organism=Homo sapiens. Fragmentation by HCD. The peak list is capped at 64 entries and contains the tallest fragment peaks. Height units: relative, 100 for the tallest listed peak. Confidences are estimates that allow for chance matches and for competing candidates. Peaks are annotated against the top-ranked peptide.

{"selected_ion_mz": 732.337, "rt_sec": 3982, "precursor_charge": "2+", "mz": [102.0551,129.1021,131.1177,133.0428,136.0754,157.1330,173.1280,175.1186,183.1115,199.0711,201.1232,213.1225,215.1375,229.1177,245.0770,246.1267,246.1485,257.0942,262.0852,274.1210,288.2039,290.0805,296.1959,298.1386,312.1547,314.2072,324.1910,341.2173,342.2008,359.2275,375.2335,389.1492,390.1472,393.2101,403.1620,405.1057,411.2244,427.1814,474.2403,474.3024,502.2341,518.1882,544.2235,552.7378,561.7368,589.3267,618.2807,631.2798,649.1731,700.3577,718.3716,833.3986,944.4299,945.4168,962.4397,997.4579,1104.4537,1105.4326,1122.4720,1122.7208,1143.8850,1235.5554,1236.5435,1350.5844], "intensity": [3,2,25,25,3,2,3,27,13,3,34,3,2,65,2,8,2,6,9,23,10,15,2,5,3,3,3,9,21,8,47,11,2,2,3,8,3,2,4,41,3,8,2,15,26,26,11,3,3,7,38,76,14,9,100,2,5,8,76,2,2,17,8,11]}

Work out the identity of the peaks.
175.1186: y1; 288.2039: y2; 375.2335: y3; 474.3024: y4; 589.3267: y5; 718.3716: y6; 833.3986: y7; 962.4397: y8; 1122.4720: y9; 561.7368: y9^2; 1235.5554: y10; 618.2807: y10^2; 1350.5844: y11; 229.1177: b2; 342.2008: b3; 502.2341: b4; 631.2798: b5; 700.3577: y6-18; 944.4299: y8-18; 945.4168: y8-17; 1104.4537: y9-18; 552.7378: y9-18^2; 324.1910: b3-18; 201.1232: a2; 314.2072: a3; 474.2403: a4; 245.0770: int. ED; 246.1267: int. LC[Carbamidomethyl]-28; 262.0852: int. C[Carbamidomethyl]E-28; 274.1210: int. LC[Carbamidomethyl]; 290.0805: int. C[Carbamidomethyl]E; 389.1492: int. DLC[Carbamidomethyl]; 403.1620: int. LC[Carbamidomethyl]E; 405.1057: int. C[Carbamidomethyl]ED; 518.1882: int. DLC[Carbamidomethyl]E; 102.0551: imm(E); 133.0428: imm(C(cam))

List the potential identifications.
LDLC[Carbamidomethyl]EDEDVSIR, 99%